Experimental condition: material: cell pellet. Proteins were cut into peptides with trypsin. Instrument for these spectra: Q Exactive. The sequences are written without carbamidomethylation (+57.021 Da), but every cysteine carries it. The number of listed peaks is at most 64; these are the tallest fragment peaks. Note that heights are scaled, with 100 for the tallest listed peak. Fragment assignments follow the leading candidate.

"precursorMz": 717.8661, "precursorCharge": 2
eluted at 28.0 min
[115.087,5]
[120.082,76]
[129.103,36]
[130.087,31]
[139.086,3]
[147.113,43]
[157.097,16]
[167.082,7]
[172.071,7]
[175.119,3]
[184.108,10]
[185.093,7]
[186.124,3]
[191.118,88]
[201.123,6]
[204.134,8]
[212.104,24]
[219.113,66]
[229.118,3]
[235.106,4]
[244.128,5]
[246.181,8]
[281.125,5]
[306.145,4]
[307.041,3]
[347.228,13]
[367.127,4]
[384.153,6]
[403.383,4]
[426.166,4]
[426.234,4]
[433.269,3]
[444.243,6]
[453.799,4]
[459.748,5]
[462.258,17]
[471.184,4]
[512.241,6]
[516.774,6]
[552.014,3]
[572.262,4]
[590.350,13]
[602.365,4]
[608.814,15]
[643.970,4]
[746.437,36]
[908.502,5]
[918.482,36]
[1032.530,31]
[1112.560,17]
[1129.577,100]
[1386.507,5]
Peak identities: 147.113 y1 +K; 246.181 y2 +V; 347.228 y3 +T; 462.258 y4 +D; 590.350 y5 +K; 746.437 y7 +GV; 918.482 y9 +GD; 459.748 y9^2+; 1032.530 y10 +N; 516.774 y10^2+; 1129.577 y11 +P; 608.814 y12^2+ +S; 219.113 b2 +AF; 306.145 b3 +S; 129.103 y1-H2O; 130.087 y1-NH3; 444.243 y4-H2O; 1112.560 y11-NH3; 191.118 a2; 157.097 int GV; 167.082 int SP-H2O; 172.071 int NG; 184.108 int PN-CO; 185.093 int SP; 201.123 int TV; 212.104 int PN; 235.106 int FS; 244.128 int KD; 384.153 int PNGD; 120.082 imm(F)
Putative IDs:
#1 AFSPNGDGVKDTVK, probability 0.99
Modifications: none
Chemical formula: C62H99N17O22
Precursor mass error: +1.8 ppm
Bond coverage: 10 of 13
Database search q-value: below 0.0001
Order not fixed by the main ion series: A1-F2, G6-D7, G8-V9